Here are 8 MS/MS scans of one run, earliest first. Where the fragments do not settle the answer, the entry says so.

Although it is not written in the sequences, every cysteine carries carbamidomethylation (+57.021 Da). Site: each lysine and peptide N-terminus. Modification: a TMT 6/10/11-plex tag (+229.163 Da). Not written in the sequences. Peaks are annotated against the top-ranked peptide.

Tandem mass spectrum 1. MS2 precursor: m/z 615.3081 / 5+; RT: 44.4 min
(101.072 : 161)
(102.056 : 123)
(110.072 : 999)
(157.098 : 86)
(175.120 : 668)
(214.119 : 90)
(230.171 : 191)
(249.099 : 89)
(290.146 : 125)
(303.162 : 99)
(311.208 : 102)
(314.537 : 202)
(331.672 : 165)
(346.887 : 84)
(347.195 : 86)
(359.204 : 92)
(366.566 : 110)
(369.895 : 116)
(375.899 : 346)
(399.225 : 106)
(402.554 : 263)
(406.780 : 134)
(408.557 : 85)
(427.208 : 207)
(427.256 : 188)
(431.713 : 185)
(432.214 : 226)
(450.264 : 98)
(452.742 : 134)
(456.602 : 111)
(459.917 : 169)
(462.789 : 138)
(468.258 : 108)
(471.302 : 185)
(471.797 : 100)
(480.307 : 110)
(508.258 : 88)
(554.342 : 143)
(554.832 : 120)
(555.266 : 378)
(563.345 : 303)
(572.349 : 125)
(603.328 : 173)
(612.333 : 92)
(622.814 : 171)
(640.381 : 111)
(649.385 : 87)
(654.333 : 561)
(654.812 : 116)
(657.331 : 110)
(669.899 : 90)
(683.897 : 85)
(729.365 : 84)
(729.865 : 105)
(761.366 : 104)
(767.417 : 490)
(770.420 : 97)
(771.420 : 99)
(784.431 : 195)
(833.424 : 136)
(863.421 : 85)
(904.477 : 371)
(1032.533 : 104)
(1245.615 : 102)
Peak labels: imm(Q) at 101.072, imm(E) at 102.056, imm(H) at 110.072, int(GV) at 157.098, y_1 at 175.120, int(GGV) at 214.119, cleaved tag at 230.171, y_2 at 290.146, b_4+++ at 347.195, b_3-H3PO4++ at 406.780, b_6+++ at 408.557, y_3 at 427.208, y_7++ at 452.742, b_8+++ at 459.917, b_4-H3PO4++ at 471.302, y_8-NH3++ at 508.258, y_4 at 555.266, b_6-H3PO4++ at 563.345, b_6-H2O++ at 603.328, b_6++ at 612.333, y_10-CH4SO++ at 622.814, b_8-H3PO4++ at 640.381, y_5 at 654.333, y_10++ at 654.812, b_9-H3PO4++ at 683.897, y_13-CH4SO++ at 729.365, y_13-CH4SO++ isotope at 729.865, y_13++ at 761.366, y_6 at 767.417, b_12-H3PO4++ at 784.431, b_12++ at 833.424, y_7 at 904.477, y_8 at 1032.533
Possible sequences:
- KRS[+79.9663]EPSPGSSGGVM[+15.9949]EQHLVQHDR [leaning]
- KRSEPS[+79.9663]PGSSGGVM[+15.9949]EQHLVQHDR [doubtful]
The fragments leave the site open.

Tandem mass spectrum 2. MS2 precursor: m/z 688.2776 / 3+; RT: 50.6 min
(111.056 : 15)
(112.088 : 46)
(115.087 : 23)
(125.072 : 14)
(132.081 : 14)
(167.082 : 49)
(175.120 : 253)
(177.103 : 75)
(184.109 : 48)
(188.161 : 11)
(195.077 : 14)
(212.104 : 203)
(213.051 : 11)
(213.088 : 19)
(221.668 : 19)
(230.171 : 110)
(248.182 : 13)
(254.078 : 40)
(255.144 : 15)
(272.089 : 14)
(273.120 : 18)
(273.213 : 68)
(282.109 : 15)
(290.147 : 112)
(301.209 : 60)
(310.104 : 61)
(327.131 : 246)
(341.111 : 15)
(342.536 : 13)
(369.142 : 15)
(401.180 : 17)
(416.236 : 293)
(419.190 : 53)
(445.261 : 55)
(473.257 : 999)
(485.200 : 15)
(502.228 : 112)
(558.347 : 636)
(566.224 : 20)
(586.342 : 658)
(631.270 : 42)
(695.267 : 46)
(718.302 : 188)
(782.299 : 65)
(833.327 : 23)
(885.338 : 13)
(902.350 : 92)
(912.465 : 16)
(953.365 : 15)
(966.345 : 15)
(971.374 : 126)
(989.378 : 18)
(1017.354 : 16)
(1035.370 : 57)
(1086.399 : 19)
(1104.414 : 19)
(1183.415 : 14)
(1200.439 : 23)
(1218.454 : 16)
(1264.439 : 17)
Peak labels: imm(R-NH3) at 112.088, y_1 at 175.120, int(PN-CO) at 184.109, int(PN) at 212.104, cleaved tag at 230.171, y_2-NH3 at 273.120, a_1 at 273.213, y_2 at 290.147, b_1 at 301.209, int(PND) at 327.131, y_3-H2O at 401.180, b_2 at 416.236, y_3 at 419.190, a_3 at 445.261, b_3 at 473.257, y_4-CH4SO at 502.228, a_4 at 558.347, y_4 at 566.224, b_4 at 586.342, y_5-CH4SO at 631.270, y_5 at 695.267, y_6-CH4SO at 718.302, y_6 at 782.299, y_7-CH4SO at 833.327, b_7 at 912.465, y_8-H3PO4 at 966.345
Possible sequences:
- ADGIPNDSS[+79.9663]DSEM[+15.9949]EDR [tentative]
- ADGIPNDS[+79.9663]SDSEM[+15.9949]EDR [tentative]
The fragments leave the site open.

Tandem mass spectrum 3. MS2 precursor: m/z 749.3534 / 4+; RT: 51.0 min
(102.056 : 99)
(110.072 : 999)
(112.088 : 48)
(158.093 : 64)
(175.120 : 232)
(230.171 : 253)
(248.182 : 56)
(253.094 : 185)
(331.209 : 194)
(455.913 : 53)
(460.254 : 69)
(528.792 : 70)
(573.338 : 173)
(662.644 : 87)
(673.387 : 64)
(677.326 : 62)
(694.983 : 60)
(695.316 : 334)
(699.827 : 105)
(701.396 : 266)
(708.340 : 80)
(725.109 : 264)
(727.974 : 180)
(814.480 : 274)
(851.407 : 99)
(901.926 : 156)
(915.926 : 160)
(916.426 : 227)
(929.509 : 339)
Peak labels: imm(E) at 102.056, imm(H) at 110.072, imm(R-NH3) at 112.088, y_1-NH3 at 158.093, y_1 at 175.120, cleaved tag at 230.171, int(HD) at 253.094, y_3 at 331.209, y_4 at 460.254, b_8-H3PO4++ at 528.792, y_5 at 573.338, b_4 at 673.387, y_6 at 701.396, b_11-H3PO4++ at 708.340, y_7 at 814.480, b_15-H3PO4++ at 851.407, b_16-H3PO4++ at 915.926, b_16-H3PO4++ isotope at 916.426, y_8 at 929.509
Possible sequences:
- RTGES[+79.9663]ARSEDDAASGEHDIQIEGVR [tentative]
- RTGESARS[+79.9663]EDDAASGEHDIQIEGVR [tentative]
The fragments leave the site open.

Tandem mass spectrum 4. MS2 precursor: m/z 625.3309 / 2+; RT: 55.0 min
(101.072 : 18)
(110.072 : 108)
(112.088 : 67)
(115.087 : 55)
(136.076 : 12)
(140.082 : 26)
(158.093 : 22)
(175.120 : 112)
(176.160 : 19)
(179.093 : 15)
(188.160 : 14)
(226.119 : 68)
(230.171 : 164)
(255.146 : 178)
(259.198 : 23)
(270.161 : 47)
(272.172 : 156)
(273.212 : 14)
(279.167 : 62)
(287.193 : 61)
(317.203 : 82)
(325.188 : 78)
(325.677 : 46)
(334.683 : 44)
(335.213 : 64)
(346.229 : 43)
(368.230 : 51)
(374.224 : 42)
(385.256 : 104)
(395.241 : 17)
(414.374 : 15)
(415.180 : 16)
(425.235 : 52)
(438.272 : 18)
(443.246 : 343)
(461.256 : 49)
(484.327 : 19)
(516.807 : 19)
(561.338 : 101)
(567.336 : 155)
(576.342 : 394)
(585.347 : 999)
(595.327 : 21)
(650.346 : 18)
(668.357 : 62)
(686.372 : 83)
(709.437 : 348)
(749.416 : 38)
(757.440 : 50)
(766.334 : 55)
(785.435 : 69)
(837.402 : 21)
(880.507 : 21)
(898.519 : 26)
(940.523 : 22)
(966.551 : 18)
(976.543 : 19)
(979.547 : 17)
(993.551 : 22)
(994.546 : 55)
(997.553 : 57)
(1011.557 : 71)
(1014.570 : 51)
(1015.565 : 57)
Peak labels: imm(Q) at 101.072, imm(R-NH3) at 112.088, y_1-NH3 at 158.093, y_1 at 175.120, cleaved tag at 230.171, y_2-NH3 at 255.146, a_1 at 259.198, y_2 at 272.172, b_1 at 287.193, int(PQV) at 325.188, a_2 at 346.229, y_3-NH3 at 368.230, b_2 at 374.224, y_3 at 385.256, int(PQVL) at 438.272, b_3-H3PO4 at 443.246, y_4 at 484.327, prec-H3PO4++ at 576.342, b_5-H3PO4 at 668.357, y_6 at 709.437, b_5 at 766.334, b_7-H3PO4 at 880.507
Possible sequences:
- GSS[+79.9663]PQVLPR [confident]
Matched intensity: 46%

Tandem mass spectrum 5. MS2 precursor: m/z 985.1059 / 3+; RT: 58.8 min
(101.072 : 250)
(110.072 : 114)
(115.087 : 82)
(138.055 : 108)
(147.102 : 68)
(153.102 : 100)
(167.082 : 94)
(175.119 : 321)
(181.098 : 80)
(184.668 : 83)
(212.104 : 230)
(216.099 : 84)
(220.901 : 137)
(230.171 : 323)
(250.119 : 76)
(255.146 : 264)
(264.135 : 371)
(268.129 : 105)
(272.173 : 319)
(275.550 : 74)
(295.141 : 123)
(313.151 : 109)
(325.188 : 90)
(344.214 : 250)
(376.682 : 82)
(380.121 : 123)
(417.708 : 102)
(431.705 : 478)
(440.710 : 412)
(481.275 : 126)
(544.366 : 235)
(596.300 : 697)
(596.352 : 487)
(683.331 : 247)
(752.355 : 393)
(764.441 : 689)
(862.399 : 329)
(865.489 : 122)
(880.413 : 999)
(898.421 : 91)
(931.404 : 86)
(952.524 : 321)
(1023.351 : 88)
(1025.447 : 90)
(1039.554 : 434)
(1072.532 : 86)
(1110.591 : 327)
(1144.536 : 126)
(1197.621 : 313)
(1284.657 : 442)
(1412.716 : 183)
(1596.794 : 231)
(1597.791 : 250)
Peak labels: imm(Q) at 101.072, imm(H) at 110.072, y_1 at 175.119, int(PN) at 212.104, int(SQ) at 216.099, cleaved tag at 230.171, y_2-NH3 at 255.146, y_2 at 272.173, int(PSQ-H2O) at 295.141, int(PSQ) at 313.151, int(PNL) at 325.188, b_1 at 344.214, b_5-H3PO4++ at 376.682, int(PTT[+79.9663]) at 380.121, b_6-H3PO4++ at 440.710, b_2 at 481.275, b_3 at 596.300, y_5 at 596.352, b_4 at 683.331, b_5-H3PO4 at 752.355, y_7 at 764.441, y_8 at 865.489, b_6-H3PO4 at 880.413, y_9 at 952.524, y_10 at 1039.554, y_11 at 1110.591, y_12 at 1197.621, y_13 at 1284.657, y_14 at 1412.716, y_16 at 1596.794, y_16 isotope at 1597.791
Possible sequences:
- NHDSS[+79.9663]QPTT[+79.9663]PSQSSASSTPAPNLPR [leaning]
- NHDSS[+79.9663]QPT[+79.9663]TPSQSSASSTPAPNLPR [doubtful]
The fragments leave the site open.

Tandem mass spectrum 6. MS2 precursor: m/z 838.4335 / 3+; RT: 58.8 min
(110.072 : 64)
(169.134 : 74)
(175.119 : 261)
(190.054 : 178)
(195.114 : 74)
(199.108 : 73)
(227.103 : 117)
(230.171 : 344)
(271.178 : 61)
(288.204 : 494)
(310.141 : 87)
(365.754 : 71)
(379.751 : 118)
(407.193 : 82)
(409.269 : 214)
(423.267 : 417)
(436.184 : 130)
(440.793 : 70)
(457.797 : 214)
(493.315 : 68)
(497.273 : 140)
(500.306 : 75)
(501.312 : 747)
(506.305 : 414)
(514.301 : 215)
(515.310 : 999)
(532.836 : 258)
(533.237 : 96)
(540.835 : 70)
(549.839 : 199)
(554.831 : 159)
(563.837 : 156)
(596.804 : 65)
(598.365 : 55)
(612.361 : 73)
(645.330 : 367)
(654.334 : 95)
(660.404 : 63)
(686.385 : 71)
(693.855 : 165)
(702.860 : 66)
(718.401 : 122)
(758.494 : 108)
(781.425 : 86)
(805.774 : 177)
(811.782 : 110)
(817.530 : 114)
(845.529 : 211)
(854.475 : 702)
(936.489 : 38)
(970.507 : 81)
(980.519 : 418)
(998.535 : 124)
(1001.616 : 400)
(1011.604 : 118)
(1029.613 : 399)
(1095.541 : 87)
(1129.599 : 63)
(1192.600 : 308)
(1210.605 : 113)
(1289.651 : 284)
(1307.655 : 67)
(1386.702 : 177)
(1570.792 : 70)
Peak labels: y_1 at 175.119, int(PP) at 195.114, int(TP) at 199.108, int(PE) at 227.103, cleaved tag at 230.171, y_2-NH3 at 271.178, y_2 at 288.204, int(PPD) at 310.141, b_3++ at 379.751, int(PPPD) at 407.193, b_4++ at 423.267, y_4-NH3 at 497.273, b_6-H2O++ at 506.305, y_4 at 514.301, b_6++ at 515.310, b_7-H2O++ at 554.831, b_7++ at 563.837, y_12-H3PO4++ at 596.804, b_8++ at 612.361, y_13-H3PO4++ at 645.330, y_6 at 686.385, y_14-H3PO4++ at 693.855, b_10++ at 718.401, b_3 at 758.494, b_12-H3PO4++ at 781.425, prec-H3PO4+++ at 805.774, a_4 at 817.530, b_4 at 845.529, y_8 at 854.475, y_10-H3PO4 at 980.519, a_6 at 1001.616, b_6-H2O at 1011.604, b_6 at 1029.613, y_11-H3PO4 at 1095.541, y_12-H3PO4 at 1192.600, y_13-H3PO4 at 1289.651, y_14-H3PO4 at 1386.702, y_16-H3PO4 at 1570.792
Possible sequences:
- GNKSPSPPPDGS[+79.9663]PAATPEIR [confident]
Matched intensity: 72%

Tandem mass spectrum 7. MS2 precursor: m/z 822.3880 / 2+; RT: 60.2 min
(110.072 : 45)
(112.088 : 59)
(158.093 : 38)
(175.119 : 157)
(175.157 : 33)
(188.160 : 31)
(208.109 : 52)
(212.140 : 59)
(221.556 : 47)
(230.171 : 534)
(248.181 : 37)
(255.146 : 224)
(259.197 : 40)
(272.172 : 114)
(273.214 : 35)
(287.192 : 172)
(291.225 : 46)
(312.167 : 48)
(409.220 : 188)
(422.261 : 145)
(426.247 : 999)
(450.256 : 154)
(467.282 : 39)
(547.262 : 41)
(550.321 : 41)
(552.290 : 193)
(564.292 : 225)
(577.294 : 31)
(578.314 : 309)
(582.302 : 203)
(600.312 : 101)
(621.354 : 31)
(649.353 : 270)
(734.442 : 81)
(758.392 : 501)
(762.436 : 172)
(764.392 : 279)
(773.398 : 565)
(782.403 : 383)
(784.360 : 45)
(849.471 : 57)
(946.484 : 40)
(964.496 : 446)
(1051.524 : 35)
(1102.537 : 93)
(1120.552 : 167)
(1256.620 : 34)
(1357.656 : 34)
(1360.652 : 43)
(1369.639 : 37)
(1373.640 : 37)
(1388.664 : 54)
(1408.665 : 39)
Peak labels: imm(R-NH3) at 112.088, y_1-NH3 at 158.093, y_1 at 175.119, cleaved tag at 230.171, y_2-NH3 at 255.146, a_1 at 259.197, y_2 at 272.172, b_1 at 287.192, y_3-NH3 at 312.167, y_4-NH3 at 409.220, a_2 at 422.261, y_4 at 426.247, b_2 at 450.256, a_3 at 550.321, b_3 at 578.314, y_6-H3PO4 at 582.302, a_4 at 621.354, b_4 at 649.353, a_5 at 734.442, b_5 at 762.436, prec-H3PO4++ at 773.398, y_8-H3PO4 at 784.360, b_6 at 849.471, b_7-H2O at 946.484, b_7 at 964.496, b_8 at 1051.524, b_9-H3PO4 at 1120.552
Possible sequences:
- GYQALSDSS[+79.9663]PGPR [confident]
Matched intensity: 68%

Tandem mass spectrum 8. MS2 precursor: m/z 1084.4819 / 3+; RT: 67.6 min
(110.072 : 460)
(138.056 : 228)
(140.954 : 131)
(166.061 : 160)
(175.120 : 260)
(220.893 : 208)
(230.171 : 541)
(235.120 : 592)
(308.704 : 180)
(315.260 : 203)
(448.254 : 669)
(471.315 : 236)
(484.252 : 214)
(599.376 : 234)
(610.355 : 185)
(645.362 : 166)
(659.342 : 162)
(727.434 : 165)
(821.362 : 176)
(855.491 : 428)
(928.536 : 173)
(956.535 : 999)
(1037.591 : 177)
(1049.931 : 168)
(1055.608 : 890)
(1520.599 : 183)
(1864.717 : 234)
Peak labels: imm(H) at 110.072, y_1 at 175.120, cleaved tag at 230.171, int(PH) at 235.120, a_1 at 315.260, y_4 at 448.254, b_2 at 471.315, b_3 at 599.376, b_10++ at 645.362, b_4 at 727.434, y_7 at 821.362, b_6 at 855.491, b_7 at 956.535, b_8-H2O at 1037.591, y_18-H3PO4++ at 1049.931, b_8 at 1055.608, y_13-H3PO4 at 1520.599
Possible sequences:
- IQQQAGTVPHSQEEDS[+79.9663]QEEEEDVSSR [fairly confident]
Matched intensity: 78%

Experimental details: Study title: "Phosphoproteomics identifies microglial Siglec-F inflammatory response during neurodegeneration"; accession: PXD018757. Sample origin: Mus musculus. Conditions of this sample: method: TMT labelled, phosphopeptide enrichment, LC-MS/MS. The digestion used trypsin. MS/MS fragmentation: HCD.